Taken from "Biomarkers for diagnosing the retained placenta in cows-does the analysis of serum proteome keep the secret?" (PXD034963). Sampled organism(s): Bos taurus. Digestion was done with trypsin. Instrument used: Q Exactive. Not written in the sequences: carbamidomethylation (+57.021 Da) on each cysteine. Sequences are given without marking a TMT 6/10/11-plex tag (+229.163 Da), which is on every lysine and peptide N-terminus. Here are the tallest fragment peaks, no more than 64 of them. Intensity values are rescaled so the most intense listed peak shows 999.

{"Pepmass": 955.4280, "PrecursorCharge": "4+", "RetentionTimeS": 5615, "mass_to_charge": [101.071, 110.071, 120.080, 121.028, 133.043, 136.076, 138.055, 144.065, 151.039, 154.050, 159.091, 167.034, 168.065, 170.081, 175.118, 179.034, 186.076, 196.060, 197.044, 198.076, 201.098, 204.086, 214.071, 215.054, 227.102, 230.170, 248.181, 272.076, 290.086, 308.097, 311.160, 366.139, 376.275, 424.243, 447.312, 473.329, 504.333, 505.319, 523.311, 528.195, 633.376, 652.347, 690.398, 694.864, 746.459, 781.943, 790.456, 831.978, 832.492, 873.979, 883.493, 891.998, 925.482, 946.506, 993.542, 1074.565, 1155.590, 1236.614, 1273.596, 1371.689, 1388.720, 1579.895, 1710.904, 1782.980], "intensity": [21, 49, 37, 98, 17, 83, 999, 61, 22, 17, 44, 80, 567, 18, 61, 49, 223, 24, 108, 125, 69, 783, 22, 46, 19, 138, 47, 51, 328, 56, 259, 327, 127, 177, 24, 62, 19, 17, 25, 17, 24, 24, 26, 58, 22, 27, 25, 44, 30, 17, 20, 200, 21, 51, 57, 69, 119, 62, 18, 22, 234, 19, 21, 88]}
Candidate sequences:
* FN[Glycan:HexNAc4Hex5NeuGc2]LTEIQEK via the M+2 peak, probability 90%
Formula: C150[13C]8H256N20[15N]2O84
Share of listed intensity explained: 66%
Bonds covered: 4 of 8
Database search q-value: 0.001
Precursor neutral mass: 3817.683 Da (M+2 peak)
What each peak is: 138.06: HexNAc fragment, 204.09: HexNAc, 168.07: HexNAc-2H2O, 290.09: NeuGc-H2O, 366.14: HexHexNAc, 186.08: HexNAc-H2O, 892.00: Y1^2+, 230.17: cleaved tag, 376.28: y1, 1155.59: Y4^2+, 1782.98: Y1, 1074.57: Y3^2+, 1236.61: Y5^2+, 144.07: HexNAc fragment, 993.54: Y2^2+, 308.10: NeuGc, 120.08: imm F, 790.46: Y0^2+, 633.38: y3, 746.46: y4, 101.07: imm Q, 1579.90: Y0, 528.20: Hex2HexNAc, 505.32: y2